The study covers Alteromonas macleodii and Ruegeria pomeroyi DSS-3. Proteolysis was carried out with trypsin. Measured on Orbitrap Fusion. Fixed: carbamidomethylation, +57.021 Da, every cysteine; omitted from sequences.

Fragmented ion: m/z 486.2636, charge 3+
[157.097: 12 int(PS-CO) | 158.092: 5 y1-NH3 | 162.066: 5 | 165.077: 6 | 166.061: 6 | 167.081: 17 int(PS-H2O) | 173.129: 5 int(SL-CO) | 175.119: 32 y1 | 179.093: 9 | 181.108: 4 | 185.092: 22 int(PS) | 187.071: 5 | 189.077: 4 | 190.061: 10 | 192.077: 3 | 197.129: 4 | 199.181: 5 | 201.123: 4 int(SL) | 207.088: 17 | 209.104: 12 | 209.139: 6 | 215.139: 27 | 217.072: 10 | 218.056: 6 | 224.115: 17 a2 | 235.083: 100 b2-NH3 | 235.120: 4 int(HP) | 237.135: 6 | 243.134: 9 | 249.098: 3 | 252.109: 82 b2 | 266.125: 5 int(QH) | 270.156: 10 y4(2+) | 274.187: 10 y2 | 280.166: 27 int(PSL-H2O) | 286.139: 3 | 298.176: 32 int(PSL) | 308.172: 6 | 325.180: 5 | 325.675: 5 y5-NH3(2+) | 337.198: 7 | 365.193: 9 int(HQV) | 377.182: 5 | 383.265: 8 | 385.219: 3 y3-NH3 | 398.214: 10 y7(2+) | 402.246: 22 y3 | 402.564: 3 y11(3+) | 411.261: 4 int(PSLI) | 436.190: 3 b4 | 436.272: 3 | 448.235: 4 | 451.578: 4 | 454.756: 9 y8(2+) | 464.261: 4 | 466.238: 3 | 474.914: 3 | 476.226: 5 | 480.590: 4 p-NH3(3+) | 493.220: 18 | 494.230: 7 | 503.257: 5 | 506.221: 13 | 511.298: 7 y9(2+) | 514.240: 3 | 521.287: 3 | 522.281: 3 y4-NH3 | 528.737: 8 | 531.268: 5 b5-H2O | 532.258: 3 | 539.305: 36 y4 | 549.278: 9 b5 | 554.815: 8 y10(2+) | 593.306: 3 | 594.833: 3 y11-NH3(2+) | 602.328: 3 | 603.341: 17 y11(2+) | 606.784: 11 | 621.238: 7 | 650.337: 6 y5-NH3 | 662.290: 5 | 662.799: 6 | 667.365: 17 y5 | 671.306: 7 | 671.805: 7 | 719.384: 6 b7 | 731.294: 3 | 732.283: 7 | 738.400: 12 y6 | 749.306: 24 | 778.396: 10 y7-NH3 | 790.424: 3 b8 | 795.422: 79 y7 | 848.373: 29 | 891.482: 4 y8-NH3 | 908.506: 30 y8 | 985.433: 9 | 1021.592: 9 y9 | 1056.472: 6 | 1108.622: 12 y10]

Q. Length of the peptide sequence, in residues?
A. 13 amino acid residues.

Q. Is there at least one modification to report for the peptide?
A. Nope.

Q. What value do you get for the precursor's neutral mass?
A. 1455.769 Da; that is (m/z − 1.00728) times 3.

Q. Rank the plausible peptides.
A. NHPSLIGAQHQVR
Posterior probability: 0.99